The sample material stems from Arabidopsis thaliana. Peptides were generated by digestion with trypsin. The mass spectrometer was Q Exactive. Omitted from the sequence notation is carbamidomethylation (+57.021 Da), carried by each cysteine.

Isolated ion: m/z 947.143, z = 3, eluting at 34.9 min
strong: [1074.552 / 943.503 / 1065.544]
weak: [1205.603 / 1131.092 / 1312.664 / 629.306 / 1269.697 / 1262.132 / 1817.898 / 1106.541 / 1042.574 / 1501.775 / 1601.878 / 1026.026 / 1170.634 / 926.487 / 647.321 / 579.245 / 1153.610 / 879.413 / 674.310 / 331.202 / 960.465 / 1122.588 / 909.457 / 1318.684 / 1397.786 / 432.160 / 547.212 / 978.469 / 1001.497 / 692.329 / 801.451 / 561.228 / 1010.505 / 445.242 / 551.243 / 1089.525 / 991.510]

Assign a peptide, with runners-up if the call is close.
TNTDFLPYNGDGFKVQVPAKW[+15.9949]NPSK [probable]

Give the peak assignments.
* 331.202 = y3
* 445.242 = y4
* 647.321 = y5
* 943.503 = y8
* 1042.574 = y9
* 1170.634 = y10
* 1269.697 = y11
* 1397.786 = y12
* 1601.878 = y14
* 801.451 = y14++
* 1026.026 = y18++
* 1074.552 = y19++
* 1131.092 = y20++
* 1262.132 = y22++
* 1312.664 = y23++
* 579.245 = b5
* 692.329 = b6
* 629.306 = y5-H2O
* 926.487 = y8-NH3
* 1153.610 = y10-NH3
* 1065.544 = y19-H2O++
* 1122.588 = y20-NH3++
* 561.228 = b5-H2O
* 674.310 = b6-H2O

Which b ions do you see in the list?
b5 and b6.

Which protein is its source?
Oxygen-evolving enhancer protein 2-1, chloroplastic (PSBP1, Q42029), residues 91 to 115.